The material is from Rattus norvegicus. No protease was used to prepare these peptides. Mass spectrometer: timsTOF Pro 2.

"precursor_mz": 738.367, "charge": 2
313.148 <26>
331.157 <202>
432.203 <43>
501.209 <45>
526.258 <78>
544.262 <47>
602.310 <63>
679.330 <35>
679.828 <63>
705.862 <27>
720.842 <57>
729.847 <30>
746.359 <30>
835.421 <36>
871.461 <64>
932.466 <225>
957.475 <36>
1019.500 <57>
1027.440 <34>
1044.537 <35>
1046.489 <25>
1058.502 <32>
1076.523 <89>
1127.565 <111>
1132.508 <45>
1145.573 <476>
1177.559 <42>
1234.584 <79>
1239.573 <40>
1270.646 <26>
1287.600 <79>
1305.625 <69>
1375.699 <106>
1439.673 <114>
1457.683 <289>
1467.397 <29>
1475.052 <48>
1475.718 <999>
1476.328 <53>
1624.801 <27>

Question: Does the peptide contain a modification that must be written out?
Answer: No, none.

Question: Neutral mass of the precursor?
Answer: It is 1474.719 Da, since (m/z − 1.00728) × 2 gives that value.

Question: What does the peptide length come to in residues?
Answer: The peptide has 16 residues.

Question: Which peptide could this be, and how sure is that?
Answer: VAAGTGSPSKTSTPNT
Probability correct: 99%

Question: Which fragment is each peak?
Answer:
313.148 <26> y3-H2O
331.157 <202> y3
432.203 <43> y4
501.209 <45> y5-H2O
526.258 <78> b7-H2O
544.262 <47> b7
602.310 <63> int. PSKTST
679.330 <35> ?
679.828 <63> y15-H2O++
705.862 <27> ?
720.842 <57> ?
729.847 <30> p-NH3++
746.359 <30> ?
835.421 <36> y8
871.461 <64> ?
932.466 <225> y9
957.475 <36> b11
1019.500 <57> y10
1027.440 <34> ?
1044.537 <35> b12
1046.489 <25> ?
1058.502 <32> y11-H2O
1076.523 <89> y11
1127.565 <111> b13-H2O
1132.508 <45> ?
1145.573 <476> b13
1177.559 <42> y12
1234.584 <79> y13
1239.573 <40> ?
1270.646 <26> ?
1287.600 <79> y14-H2O
1305.625 <69> y14
1375.699 <106> ?
1439.673 <114> ?
1457.683 <289> ?
1467.397 <29> ?
1475.052 <48> ?
1475.718 <999> p
1476.328 <53> ?
1624.801 <27> ?

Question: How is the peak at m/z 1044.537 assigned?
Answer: The identity of the m/z 1044.537 peak is b12: the first 12 residues (VAAGTGSPSKTS), charge 1+.

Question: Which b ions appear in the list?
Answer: b7, b11, b12 and b13.

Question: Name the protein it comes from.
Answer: LIM and calponin homology domains 1 (Limch1, A0A8I5XVC5), residues 967 to 982.